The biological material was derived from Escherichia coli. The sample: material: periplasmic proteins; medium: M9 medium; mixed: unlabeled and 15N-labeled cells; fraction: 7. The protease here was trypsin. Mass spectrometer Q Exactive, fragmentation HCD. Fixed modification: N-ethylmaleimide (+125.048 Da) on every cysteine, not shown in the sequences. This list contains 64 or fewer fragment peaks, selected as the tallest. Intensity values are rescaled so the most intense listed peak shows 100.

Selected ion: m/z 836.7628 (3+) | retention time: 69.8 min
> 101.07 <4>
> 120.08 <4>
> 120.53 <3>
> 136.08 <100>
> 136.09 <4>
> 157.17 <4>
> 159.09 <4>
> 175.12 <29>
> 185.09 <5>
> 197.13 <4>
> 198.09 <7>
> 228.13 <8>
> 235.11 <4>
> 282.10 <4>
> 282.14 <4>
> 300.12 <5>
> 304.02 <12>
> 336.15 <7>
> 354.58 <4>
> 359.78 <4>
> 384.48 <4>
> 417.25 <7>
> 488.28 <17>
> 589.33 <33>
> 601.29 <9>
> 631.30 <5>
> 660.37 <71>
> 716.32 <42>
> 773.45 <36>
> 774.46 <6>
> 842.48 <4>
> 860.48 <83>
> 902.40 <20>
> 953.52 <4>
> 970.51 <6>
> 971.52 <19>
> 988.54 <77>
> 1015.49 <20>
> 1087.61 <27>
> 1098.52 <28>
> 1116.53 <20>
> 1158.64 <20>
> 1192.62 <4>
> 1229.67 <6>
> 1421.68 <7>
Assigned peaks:
- y1 +R, 175.12
- y3 +LE, 417.25
- y4 +A, 488.28
- y5 +T, 589.33
- y6 +A, 660.37
- y7 +L, 773.45
- y8 +S, 860.48
- y9 +Q, 988.54
- y10 +V, 1087.61
- y11 +A, 1158.64
- y12 +A, 1229.67
- b3 +DPS, 300.12
- b7, 716.32
- b8 +W, 902.40
- b9 +I, 1015.49
- b10 +T, 1116.53
- b13 +YAA, 1421.68
- y8-H2O, 842.48
- y9-NH3, 971.52
- b3-H2O, 282.10
- b10-H2O, 1098.52
- a2, 185.09
- internal VQ, 228.13
- internal YA, 235.11
- internal TYA, 336.15
- internal PSGPYV, 601.29
- imm Q, 101.07
- imm Y, 136.08
- imm W, 159.09
Hits:
1. DPSGPYVWITYAAVQSLATALER (99%)
Modifications: none
Precursor error: -1.2 ppm
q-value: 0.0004
Protein: Leucine-specific-binding protein (livK, P04816)
Position in protein: 294-316
Species: Escherichia coli
Measured neutral mass: 2507.267 Da
Order not fixed by the main ion series: D1-S3, G4-V7, L21-E22